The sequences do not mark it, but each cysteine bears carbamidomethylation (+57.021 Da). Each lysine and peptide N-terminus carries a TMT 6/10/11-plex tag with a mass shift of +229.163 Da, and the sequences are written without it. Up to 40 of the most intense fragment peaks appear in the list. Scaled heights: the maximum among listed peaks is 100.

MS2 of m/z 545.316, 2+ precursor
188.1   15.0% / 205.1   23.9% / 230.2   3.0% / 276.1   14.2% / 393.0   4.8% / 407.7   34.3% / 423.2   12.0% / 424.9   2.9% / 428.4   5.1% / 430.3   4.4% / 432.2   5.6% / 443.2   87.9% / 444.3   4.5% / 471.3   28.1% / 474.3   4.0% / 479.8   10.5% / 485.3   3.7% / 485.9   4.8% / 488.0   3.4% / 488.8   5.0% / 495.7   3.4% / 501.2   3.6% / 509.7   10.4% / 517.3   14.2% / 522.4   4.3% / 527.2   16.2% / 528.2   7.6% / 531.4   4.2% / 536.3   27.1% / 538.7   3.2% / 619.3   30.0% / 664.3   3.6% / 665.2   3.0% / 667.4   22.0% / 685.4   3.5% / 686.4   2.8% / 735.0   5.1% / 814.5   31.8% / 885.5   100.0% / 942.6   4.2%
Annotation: 205.1 y1 +W | 276.1 y2 +A | 423.2 y3 +F | 522.4 y4 +V | 619.3 y5 +P | 471.3 b3 +AGI | 667.4 b5 +PV | 814.5 b6 +F | 885.5 b7 +A | 188.1 y1-NH3 | 443.2 a3 | 536.3 precursor-H2O 2+
Call: AGIPVFAW
Chance of being right: 0.99
Modified residues: only the fixed ones
Molecular formula: C52[13C]4H81N10[15N]O11
Theoretical neutral mass: 1088.6222 Da
Explained intensity: 69%
Cleavages seen: 5 of 7
Cleavage: one end was not made by the enzyme
Stretches of unproven order: A1-I3

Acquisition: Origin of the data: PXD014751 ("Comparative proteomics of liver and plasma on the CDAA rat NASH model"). Sample origin: Rattus norvegicus. Conditions of this sample: strain: Han Wistar (RjHan:WI); time: 12 weeks on diet; diet: CDAA and CSAA animals mixed in one TMT plex. Proteolysis: trypsin. Which instrument and fragmentation? Orbitrap Fusion Lumos and CID. Fragments were measured at unit resolution, so match them within 0.5 m/z.